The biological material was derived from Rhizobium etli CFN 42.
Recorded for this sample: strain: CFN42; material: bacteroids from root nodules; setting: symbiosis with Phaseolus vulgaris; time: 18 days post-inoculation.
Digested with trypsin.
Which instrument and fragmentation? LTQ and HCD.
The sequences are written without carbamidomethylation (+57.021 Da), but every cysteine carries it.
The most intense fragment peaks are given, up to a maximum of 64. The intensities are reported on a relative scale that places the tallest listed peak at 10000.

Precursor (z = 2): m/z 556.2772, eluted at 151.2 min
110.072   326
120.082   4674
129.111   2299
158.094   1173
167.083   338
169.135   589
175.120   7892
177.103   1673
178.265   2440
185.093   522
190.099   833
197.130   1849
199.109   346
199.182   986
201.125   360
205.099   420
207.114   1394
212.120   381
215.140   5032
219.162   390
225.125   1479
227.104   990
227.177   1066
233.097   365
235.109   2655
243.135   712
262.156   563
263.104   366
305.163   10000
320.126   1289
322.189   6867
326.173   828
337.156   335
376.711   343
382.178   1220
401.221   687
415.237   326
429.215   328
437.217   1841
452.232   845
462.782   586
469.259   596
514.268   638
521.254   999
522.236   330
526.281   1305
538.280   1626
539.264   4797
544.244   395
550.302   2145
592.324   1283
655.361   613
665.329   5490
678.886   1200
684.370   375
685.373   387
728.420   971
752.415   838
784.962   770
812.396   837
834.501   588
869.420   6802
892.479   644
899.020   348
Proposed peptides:
- ELGFDIDFR	99%
Chemical formula: C51H74N12O16; Calculated monoisotopic mass: 1110.5346 Da; Mass error: +4.7 ppm; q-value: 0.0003; Species: Rhizobium etli
Fragment ions:
120.082 immonium F
158.094 y1-NH3
175.120 y1
177.103 internal GF-CO
205.099 internal GF
215.140 a2
225.125 b2-H2O
235.109 internal FD-CO
243.135 b2
263.104 internal FD
305.163 y2-NH3
320.126 internal GFD
322.189 y2
429.215 b4-H2O
437.217 y3
544.244 b5-H2O
550.302 y4
665.329 y5
812.396 y6
869.420 y7